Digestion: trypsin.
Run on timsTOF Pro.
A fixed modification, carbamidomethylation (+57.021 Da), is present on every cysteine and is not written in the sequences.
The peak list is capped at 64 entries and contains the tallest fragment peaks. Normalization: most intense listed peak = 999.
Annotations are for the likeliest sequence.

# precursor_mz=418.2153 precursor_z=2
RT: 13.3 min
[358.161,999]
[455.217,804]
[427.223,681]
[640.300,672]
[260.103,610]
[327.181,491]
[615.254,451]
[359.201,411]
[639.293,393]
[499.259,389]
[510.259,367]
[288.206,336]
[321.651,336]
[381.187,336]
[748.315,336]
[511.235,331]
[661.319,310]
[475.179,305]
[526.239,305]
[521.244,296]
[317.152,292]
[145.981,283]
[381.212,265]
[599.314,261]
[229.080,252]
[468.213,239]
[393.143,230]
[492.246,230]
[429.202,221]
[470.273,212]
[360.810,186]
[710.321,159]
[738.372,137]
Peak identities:
381.212	y3
427.223	a4
455.217	b4
492.246	y4-H2O
510.259	y4
738.372	y6
Best hit: PVEEAYK
Match confidence: 0.95
Alternatives: none close
Calculated monoisotopic mass: 834.4123 Da | Bond coverage: 3 of 6 | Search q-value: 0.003 | Precursor neutral mass: 834.416 Da | Termini: one end was not made by the enzyme | Residues the ladder does not order: V2-E3, A5-K7